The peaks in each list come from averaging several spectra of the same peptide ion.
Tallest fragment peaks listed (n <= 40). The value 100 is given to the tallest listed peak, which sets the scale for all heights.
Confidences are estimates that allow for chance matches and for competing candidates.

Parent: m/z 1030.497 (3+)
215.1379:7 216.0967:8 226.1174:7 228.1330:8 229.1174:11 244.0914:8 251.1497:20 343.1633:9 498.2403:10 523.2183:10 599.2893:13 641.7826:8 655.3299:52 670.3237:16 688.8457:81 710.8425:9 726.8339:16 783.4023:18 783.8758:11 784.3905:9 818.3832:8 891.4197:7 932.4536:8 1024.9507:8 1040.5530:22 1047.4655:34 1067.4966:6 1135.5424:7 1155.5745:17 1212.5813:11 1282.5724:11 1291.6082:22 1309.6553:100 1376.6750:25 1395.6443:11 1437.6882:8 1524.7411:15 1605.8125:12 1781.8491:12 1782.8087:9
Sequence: FTANSMNCLTEALGLSQPGNGSLLATHADR
Confidence: 0.60
Annotated peaks:
y4	498.2403
y5	599.2893
y6	670.3237
y7	783.4023
y10	1040.5530
b17	1781.8491
y3-H2O	343.1633
y13-NH3	1291.6082
y27-H2O^2	1376.6750

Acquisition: The biological material was derived from Escherichia coli. Fragmentation technique: HCD.